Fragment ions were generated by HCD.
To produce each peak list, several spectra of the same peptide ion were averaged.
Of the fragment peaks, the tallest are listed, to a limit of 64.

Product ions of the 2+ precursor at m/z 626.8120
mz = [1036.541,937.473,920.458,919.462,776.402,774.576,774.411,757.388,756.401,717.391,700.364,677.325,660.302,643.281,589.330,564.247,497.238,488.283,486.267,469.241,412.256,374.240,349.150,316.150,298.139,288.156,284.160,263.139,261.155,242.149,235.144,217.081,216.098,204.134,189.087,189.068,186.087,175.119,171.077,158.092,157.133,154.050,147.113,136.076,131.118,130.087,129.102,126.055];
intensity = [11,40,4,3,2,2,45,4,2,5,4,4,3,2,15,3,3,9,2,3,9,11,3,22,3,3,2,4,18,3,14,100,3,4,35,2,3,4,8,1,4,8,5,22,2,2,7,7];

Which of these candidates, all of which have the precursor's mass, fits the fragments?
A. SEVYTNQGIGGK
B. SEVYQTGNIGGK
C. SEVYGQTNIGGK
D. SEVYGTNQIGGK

SEVYGQTNIGGK (C). b and y ion matches: 10 for A, 11 for B, 13 for C and 11 for D.

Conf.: secure
Ions assigned:
m/z 129.102: y1-H2O
m/z 130.087: y1-NH3
m/z 136.076: immonium Y
m/z 147.113: y1
m/z 158.092: GQ-CO internal
m/z 186.087: GQ internal
m/z 189.087: a2
m/z 204.134: y2
m/z 216.098: TN internal
m/z 217.081: b2
m/z 235.144: VY-CO internal
m/z 261.155: y3
m/z 263.139: VY internal
m/z 288.156: a3
m/z 298.139: b3-H2O
m/z 316.150: b3
m/z 349.150: YGQ internal
m/z 374.240: y4
m/z 469.241: y9++
m/z 488.283: y5
m/z 589.330: y6
m/z 700.364: y7-NH3
m/z 717.391: y7
m/z 756.401: y8-H2O
m/z 757.388: y8-NH3
m/z 774.411: y8
m/z 919.462: y9-H2O
m/z 937.473: y9
m/z 1036.541: y10